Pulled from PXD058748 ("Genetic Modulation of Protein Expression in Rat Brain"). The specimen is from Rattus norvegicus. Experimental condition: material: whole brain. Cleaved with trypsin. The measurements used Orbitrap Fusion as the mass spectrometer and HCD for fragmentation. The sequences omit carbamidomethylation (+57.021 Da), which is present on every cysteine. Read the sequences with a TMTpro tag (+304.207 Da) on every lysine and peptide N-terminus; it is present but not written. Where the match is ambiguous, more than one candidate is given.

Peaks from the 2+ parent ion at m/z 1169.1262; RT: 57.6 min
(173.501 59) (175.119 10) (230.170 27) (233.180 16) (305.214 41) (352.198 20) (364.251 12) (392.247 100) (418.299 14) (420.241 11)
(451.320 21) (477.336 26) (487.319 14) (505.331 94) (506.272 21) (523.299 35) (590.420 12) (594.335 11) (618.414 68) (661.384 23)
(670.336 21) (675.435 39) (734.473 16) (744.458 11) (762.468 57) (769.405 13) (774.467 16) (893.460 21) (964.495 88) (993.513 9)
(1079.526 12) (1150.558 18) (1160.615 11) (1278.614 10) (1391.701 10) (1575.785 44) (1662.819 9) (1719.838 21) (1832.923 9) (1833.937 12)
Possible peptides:
#1 SIIGSPSLQADAGGGGAAPGPPR 99%
Modified residues: only the fixed ones
Matched intensity: 79%
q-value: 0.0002
Matched peaks: 175.119 -> y1, 305.214 -> cleaved tag, 352.198 -> y3-NH3, 364.251 -> a1, 392.247 -> b1, 477.336 -> a2, 487.319 -> b2-H2O, 505.331 -> b2, 506.272 -> y5-NH3, 523.299 -> y5, 590.420 -> a3, 594.335 -> y6, 618.414 -> b3, 675.435 -> b4, 734.473 -> a5, 744.458 -> b5-H2O, 762.468 -> b5, 893.460 -> y11, 964.495 -> y12, 1079.526 -> y13, 1150.558 -> y14, 1160.615 -> parent-NH3^2+, 1278.614 -> y15, 1391.701 -> y16, 1575.785 -> y18, 1662.819 -> y19, 1719.838 -> y20, 1832.923 -> y21, 1833.937 -> y21 M+1